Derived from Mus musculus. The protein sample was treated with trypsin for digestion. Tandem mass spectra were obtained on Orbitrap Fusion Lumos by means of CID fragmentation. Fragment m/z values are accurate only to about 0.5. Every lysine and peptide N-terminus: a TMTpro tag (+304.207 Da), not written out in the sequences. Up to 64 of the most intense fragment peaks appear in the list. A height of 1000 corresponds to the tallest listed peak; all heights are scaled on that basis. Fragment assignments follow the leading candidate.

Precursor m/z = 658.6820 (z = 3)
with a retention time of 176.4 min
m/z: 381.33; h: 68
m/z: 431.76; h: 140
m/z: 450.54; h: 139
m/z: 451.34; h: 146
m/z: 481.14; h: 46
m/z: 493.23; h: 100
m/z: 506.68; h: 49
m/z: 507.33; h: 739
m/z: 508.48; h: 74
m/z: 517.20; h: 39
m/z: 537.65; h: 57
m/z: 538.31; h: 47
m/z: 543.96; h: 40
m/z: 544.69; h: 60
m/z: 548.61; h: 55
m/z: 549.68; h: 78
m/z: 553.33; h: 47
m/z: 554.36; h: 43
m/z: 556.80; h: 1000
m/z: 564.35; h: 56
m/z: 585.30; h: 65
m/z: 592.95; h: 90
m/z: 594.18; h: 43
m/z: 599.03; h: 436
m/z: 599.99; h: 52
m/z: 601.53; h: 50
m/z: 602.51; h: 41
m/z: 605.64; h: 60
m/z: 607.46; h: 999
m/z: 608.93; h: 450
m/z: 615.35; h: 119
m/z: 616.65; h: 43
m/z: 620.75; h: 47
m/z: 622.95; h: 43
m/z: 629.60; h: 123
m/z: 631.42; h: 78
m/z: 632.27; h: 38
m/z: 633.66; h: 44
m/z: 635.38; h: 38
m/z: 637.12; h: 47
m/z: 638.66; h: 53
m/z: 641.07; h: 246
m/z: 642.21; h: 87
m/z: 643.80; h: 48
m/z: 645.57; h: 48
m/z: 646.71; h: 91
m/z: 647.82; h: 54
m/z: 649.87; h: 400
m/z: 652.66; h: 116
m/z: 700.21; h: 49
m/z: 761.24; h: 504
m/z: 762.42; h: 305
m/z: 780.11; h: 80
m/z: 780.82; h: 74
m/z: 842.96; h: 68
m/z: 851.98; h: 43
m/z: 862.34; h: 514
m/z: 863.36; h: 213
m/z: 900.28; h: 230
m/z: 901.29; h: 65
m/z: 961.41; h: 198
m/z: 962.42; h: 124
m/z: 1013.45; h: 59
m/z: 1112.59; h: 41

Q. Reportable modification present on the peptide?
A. Yes, it is modified: oxidation on M1.

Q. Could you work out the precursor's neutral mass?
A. From (m/z − 1.00728) × 3 we get 1973.024 Da.

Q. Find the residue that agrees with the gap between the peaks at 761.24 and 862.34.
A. The gap amounts to 101.10; the matching residue is threonine (T) at residue mass 101.05.

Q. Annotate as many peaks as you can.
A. 431.76 (y7^2), 481.14 (y8^2), 507.33 (b6^2), 517.20 (y4), 537.65 (y9^2), 553.33 (b2), 556.80 (b7^2), 607.46 (b8^2), 646.71 (b9-H2O^2), 652.66 (p-H2O^3), 700.21 (b3), 761.24 (y6), 762.42 (y6 13C), 862.34 (y7), 863.36 (y7 13C), 900.28 (b5 or b13^2), 961.41 (y8), 962.42 (y8 13C), 1013.45 (b6), 1112.59 (b7)

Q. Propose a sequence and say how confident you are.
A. M(ox)TFAEIVTPFNIDR
Match confidence: 99%

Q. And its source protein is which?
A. DNA-directed RNA polymerase II subunit RPB1 (Polr2a, P08775), residues 388 to 401.

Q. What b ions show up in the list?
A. b2, b3, b6, b7 and b8.